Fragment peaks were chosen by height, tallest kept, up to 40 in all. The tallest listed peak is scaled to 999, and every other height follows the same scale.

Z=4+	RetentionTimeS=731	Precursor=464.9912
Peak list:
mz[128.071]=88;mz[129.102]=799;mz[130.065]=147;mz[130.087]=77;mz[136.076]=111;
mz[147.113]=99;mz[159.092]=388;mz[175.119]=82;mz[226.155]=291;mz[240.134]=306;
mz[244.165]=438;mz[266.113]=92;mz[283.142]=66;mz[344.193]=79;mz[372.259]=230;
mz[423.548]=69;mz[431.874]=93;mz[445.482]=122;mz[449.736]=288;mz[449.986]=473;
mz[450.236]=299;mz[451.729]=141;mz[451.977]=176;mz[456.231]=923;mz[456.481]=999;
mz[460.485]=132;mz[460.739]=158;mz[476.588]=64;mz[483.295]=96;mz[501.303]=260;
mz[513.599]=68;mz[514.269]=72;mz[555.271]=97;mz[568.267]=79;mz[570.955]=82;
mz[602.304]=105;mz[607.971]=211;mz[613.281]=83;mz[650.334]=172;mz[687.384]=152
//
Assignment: (+43.01)-EKEKPKEEEWEKPK
Assignment confidence: 99%
Formula: C82H129N21O28
Calculated mass: 1855.9316 Da
Precursor error: +2.2 ppm
Intensity explained: 42%
Backbone bonds with an ion: 7 of 13
Protein match: Serrate RNA effector molecule homolog (SRRT, Q9BXP5)
Taxon: Homo sapiens
Order not fixed by the main ion series: E1-E3, P5-E9
Identified fragments:
147.113  y1
244.165  y2
372.259  y3
501.303  y4
687.384  y5
344.193  y5^2
650.334  y10^2
476.588  y11^3
570.955  b13^3
129.102  y1-H2O
130.087  y1-NH3
226.155  y2-H2O
483.295  y4-H2O
283.142  b2-H2O
460.485  precursor-H2O^4
460.739  precursor-NH3^4
613.281  internal PKEEE
159.092  W immonium

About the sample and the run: Sample origin: Homo sapiens. The sample: strain: LoVo. The proteins had been digested by trypsin. The data were collected using HCD fragmentation.